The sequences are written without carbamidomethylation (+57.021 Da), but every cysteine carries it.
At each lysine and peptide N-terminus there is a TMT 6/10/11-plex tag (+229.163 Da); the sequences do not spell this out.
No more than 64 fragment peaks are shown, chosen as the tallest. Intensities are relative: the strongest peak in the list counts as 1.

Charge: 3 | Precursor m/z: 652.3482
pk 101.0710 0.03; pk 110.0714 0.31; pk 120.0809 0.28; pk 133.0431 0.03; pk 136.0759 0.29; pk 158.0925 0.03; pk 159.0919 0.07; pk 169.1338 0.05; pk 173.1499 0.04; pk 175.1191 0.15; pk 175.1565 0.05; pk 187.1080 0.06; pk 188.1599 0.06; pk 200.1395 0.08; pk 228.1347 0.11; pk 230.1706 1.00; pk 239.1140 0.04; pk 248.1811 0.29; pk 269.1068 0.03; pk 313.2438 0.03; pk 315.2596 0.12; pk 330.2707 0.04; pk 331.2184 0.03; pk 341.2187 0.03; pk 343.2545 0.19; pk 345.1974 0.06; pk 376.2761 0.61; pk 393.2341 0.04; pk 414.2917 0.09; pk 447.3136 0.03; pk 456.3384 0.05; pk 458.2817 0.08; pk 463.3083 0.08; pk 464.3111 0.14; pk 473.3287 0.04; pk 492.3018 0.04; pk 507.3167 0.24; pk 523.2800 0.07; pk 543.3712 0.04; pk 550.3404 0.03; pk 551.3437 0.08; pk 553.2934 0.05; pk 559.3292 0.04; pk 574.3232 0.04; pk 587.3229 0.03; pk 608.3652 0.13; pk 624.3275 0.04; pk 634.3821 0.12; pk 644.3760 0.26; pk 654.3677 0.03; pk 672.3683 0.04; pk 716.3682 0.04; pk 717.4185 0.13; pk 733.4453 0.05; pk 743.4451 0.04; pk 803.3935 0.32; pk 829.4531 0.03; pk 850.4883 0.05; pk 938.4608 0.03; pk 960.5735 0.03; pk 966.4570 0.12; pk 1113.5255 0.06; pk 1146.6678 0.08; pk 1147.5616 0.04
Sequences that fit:
1. IACNDYFVVHMK (confidence 0.99)
Elemental formula: C83[13C]8H141N19[15N]2O22S2 | Calculated monoisotopic mass: 1954.0211 Da | Error: +0.9 ppm | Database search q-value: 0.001 | Protein: Protein S100-A10 (S100A10, P60903) | Neutral mass: 1954.023 Da | Cleavage: one end was not made by the enzyme | Residues whose order the peaks leave open: N4-D5
Peaks accounted for: y1 376.2761, y2 507.3167, y3 644.3760, y4 743.4451, b1 343.2545, b2 414.2917, b3 574.3232, b5 803.3935, b6 966.4570, b7 1113.5255, a1 315.2596, a6 938.4608, internal HM 269.1068, imm H 110.0714, imm F 120.0809, imm C(cam) 133.0431, imm Y 136.0759, intact tag 230.1706

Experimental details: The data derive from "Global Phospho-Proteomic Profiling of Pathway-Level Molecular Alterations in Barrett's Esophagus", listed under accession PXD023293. The sample material stems from Homo sapiens. The sample: material: esophageal biopsy; multiplexed: Barrett's esophagus, paired adjacent normal and non-Barrett's control biopsies. Proteins were cut into peptides with trypsin. Analysis was carried out on Q Exactive HF-X. The peak lists were processed by MaxQuant, which moves fragments of known charge to their 1+ m/z.